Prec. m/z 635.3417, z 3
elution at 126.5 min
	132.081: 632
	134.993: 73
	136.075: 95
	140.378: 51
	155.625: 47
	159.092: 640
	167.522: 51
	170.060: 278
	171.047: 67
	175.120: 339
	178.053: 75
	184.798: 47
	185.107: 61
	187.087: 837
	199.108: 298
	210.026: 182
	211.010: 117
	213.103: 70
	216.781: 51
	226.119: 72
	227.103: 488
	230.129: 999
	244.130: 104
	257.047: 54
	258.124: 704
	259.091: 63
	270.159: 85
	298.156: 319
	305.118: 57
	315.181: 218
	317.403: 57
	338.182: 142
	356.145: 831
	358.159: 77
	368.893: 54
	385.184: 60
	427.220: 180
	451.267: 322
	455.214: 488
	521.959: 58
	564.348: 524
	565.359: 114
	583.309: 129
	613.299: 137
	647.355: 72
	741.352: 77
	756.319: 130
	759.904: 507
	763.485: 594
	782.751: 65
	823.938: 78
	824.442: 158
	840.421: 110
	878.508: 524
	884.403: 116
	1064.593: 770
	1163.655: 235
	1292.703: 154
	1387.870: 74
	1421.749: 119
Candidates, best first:
1. AWKPEEVWDKALLYR (99%)
Modified residues: none
Theoretical neutral mass: 1902.9992 Da
Mass error: +2.1 ppm
Intensity explained: 68%
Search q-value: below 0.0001
Taxon: Leishmania tarentolae
Assigned peaks:
a2+	230.13
internal PEE	356.15
y8+	1064.59
b2+	258.12
immonium W	159.09
y6+	763.49
y7+	878.51
y4+	564.35
y12++	759.90
internal PEEV	455.21
internal PE	227.10
y1+	175.12
y3+	451.27
internal PE-CO	199.11
y9+	1163.66
internal WK	315.18
y10+	1292.70
y2+	338.18
internal PEEVWD	756.32
y11+	1421.75
b7+	840.42
internal DK	244.13
immonium Y	136.08
y13++	823.94
internal EEV	358.16
b6+	741.35
internal EE	259.09

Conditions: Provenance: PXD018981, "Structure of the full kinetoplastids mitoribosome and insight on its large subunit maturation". Species in the dataset: Leishmania tarentolae and Trypanosoma cruzi cruzi. The peptides come from proteins digested with trypsin. Run on Q Exactive.